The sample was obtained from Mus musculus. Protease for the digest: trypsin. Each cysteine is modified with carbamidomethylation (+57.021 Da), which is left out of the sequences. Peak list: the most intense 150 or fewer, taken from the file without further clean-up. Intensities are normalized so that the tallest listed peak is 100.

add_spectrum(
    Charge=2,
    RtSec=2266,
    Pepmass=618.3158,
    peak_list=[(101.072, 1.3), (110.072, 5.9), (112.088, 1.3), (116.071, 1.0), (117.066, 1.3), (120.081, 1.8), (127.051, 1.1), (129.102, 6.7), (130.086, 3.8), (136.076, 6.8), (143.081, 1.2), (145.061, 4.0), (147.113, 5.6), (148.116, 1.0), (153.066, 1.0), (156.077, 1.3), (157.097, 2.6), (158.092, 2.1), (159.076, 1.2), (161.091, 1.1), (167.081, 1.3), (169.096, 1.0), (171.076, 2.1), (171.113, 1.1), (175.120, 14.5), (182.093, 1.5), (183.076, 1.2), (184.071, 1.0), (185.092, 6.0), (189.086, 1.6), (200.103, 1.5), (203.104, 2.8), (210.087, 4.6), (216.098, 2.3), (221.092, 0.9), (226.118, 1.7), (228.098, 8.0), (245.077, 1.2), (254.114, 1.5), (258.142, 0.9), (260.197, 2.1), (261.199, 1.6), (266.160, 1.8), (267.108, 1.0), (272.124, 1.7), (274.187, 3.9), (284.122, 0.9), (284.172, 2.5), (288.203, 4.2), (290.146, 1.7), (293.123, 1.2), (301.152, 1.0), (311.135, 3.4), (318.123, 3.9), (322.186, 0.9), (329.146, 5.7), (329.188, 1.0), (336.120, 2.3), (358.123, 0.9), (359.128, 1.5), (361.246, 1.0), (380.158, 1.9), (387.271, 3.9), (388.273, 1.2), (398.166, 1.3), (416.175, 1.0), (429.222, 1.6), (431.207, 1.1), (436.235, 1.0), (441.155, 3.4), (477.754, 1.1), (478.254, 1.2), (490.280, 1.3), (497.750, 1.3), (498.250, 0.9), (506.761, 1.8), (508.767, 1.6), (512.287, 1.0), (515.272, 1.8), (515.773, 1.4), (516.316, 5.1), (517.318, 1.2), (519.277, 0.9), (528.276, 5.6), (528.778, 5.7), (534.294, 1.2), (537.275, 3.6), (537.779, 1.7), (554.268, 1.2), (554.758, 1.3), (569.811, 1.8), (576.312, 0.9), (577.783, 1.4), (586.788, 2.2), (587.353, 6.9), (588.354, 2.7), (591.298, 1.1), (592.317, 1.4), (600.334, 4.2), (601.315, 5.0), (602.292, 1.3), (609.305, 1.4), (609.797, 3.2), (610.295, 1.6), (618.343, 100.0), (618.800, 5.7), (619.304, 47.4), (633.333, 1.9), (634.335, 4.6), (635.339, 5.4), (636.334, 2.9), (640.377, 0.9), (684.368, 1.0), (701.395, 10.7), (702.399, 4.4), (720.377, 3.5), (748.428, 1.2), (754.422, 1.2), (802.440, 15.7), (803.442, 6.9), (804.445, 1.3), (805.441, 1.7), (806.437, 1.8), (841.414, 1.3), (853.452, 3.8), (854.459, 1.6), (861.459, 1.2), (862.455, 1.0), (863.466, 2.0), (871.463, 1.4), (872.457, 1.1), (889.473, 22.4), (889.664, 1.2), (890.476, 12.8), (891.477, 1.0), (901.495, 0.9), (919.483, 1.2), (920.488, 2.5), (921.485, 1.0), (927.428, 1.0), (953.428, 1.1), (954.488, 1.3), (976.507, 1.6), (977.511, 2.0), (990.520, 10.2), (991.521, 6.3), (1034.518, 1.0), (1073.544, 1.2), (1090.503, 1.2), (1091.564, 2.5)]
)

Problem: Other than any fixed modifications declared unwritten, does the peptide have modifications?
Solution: No modifications to list.

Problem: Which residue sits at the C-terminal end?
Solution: R, arginine.

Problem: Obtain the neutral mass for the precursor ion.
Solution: Multiplying (m/z − 1.00728) by 2 gives a neutral mass of 1234.617 Da.

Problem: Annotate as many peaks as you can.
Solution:
| m/z | ion |
|---|---|
| 112.09 | imm. R-NH3 |
| 117.07 | a2 |
| 127.05 | b2-H2O |
| 145.06 | b2 |
| 158.09 | y1-NH3 |
| 161.09 | int. ST-CO |
| 171.08 | int. ST-H2O |
| 175.12 | y1 |
| 185.09 | int. TT-H2O |
| 189.09 | int. ST |
| 203.10 | int. TT |
| 216.10 | int. TN |
| 228.10 | b3-H2O |
| 274.19 | y2 |
| 329.15 | b4-H2O |
| 387.27 | y3 |
| 388.27 | y3 isotope |
| 416.18 | b5-H2O |
| 436.24 | y8-H2O++ |
| 516.32 | y4 |
| 517.32 | y4 isotope |
| 587.35 | y5 |
| 588.35 | y5 isotope |
| 609.31 | p-H2O++ |
| 609.80 | p-NH3++ |
| 610.30 | p-NH3++ isotope |
| 684.37 | y6-NH3 |
| 701.40 | y6 |
| 702.40 | y6 isotope |
| 802.44 | y7 |
| 803.44 | y7 isotope |
| 804.45 | y7 2nd isotope |
| 871.46 | y8-H2O |
| 889.47 | y8 |
| 890.48 | y8 isotope |
| 891.48 | y8 2nd isotope |
| 990.52 | y9 |
| 991.52 | y9 isotope |
| 1091.56 | y10 |

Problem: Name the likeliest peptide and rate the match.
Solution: GSTTSTNAEIVR
How sure: secure
Competing matches: nothing close

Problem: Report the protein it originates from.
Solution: Cell adhesion molecule CEACAM2 (Ceacam2, Q925P2), residues 70 to 81.

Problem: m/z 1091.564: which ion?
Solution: m/z 1091.564 corresponds to y10, i.e. the last 10 residues (TTSTNAEIVR), charge 1+.